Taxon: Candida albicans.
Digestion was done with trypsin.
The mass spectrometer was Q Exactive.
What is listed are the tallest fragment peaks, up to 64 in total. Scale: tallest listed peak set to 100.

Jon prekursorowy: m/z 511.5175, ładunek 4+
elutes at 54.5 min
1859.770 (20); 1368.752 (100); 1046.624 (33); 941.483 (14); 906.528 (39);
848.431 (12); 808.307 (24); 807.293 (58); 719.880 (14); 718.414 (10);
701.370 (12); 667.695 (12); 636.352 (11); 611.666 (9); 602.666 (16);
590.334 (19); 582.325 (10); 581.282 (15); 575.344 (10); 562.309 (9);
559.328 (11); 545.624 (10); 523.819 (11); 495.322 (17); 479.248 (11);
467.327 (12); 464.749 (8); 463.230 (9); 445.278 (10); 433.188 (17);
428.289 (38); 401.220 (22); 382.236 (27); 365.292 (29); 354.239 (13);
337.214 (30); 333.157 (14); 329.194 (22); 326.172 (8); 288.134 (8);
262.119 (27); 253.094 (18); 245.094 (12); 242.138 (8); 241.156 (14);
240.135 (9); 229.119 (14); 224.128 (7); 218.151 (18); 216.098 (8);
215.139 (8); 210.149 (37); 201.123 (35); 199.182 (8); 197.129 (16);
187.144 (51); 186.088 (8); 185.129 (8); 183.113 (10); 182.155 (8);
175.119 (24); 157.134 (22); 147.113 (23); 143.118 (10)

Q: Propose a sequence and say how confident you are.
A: FNALDNPIDHPLHMPIAK
Estimated probability: 99%

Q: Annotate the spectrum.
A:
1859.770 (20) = ?; 1368.752 (100) = y12; 1046.624 (33) = ?; 941.483 (14) = ?; 906.528 (39) = y8;
848.431 (12) = ?; 808.307 (24) = ?; 807.293 (58) = ?; 719.880 (14) = ?; 718.414 (10) = ?;
701.370 (12) = ?; 667.695 (12) = ?; 636.352 (11) = y11++; 611.666 (9) = ?; 602.666 (16) = ?;
590.334 (19) = ?; 582.325 (10) = ?; 581.282 (15) = ?; 575.344 (10) = ?; 562.309 (9) = ?;
559.328 (11) = y5; 545.624 (10) = ?; 523.819 (11) = ?; 495.322 (17) = ?; 479.248 (11) = int(PLHM);
467.327 (12) = ?; 464.749 (8) = ?; 463.230 (9) = int(PIDH); 445.278 (10) = ?; 433.188 (17) = ?;
428.289 (38) = y4; 401.220 (22) = ?; 382.236 (27) = ?; 365.292 (29) = ?; 354.239 (13) = ?;
337.214 (30) = ?; 333.157 (14) = b3; 329.194 (22) = ?; 326.172 (8) = int(PID); 288.134 (8) = ?;
262.119 (27) = b2; 253.094 (18) = ?; 245.094 (12) = b2-NH3; 242.138 (8) = ?; 241.156 (14) = ?;
240.135 (9) = ?; 229.119 (14) = ?; 224.128 (7) = ?; 218.151 (18) = y2; 216.098 (8) = ?;
215.139 (8) = ?; 210.149 (37) = ?; 201.123 (35) = y2-NH3; 199.182 (8) = ?; 197.129 (16) = ?;
187.144 (51) = ?; 186.088 (8) = ?; 185.129 (8) = ?; 183.113 (10) = ?; 182.155 (8) = ?;
175.119 (24) = ?; 157.134 (22) = ?; 147.113 (23) = y1; 143.118 (10) = ?

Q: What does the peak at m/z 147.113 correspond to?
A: Peak m/z 147.113 -> y1: the last residue (K), charge 1+.

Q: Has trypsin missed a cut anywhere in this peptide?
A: Zero.